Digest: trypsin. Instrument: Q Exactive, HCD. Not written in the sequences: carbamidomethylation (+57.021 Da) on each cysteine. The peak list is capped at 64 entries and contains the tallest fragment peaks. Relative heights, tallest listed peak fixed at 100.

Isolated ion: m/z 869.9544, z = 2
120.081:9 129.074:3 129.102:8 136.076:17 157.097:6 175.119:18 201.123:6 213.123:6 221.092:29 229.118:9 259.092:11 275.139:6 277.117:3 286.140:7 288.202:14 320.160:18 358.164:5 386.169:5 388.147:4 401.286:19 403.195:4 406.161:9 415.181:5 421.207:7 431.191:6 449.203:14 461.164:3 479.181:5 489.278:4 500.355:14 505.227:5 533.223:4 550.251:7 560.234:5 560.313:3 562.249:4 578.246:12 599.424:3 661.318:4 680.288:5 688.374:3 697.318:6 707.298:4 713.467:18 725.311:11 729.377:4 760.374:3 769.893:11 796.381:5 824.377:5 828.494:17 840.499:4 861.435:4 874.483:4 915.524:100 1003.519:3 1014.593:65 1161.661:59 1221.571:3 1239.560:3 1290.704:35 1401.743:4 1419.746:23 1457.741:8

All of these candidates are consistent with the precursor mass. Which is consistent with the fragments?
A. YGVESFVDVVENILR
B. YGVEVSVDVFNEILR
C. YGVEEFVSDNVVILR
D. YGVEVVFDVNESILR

It's C: YGVEEFVSDNVVILR.

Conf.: almost certain
Peaks accounted for: {"y8": 915.524, "y9": 1014.593, "y10": 1161.661, "y11": 1290.704, "b2": 221.092, "y12": 1419.746, "y3": 401.286, "y6": 713.467, "y1": 175.119, "b3": 320.160, "imm. Y": 136.076, "y7": 828.494, "y2": 288.202, "b4": 449.203, "y4": 500.355, "b5": 578.246, "b6": 725.311, "int(EE)": 259.092, "imm. F": 120.081, "int(EEF)": 406.161, "int(VE)": 229.118, "int(GV-CO)": 129.102, "a4": 421.207, "int(GVE)": 286.140, "a5": 550.251, "int(VE-CO)": 201.123, "int(GV)": 157.097, "a6": 697.318, "b4-H2O": 431.191, "int(GVEE)": 415.181, "int(VEEF)": 505.227, "a7": 796.381, "b5-H2O": 560.234, "b7": 824.377, "int(EEF-H2O)": 388.147, "b6-H2O": 707.298, "y12-H2O": 1401.743, "precursor-NH3 2+": 861.435, "y5": 599.424, "int(EF)": 277.117, "b11": 1239.560}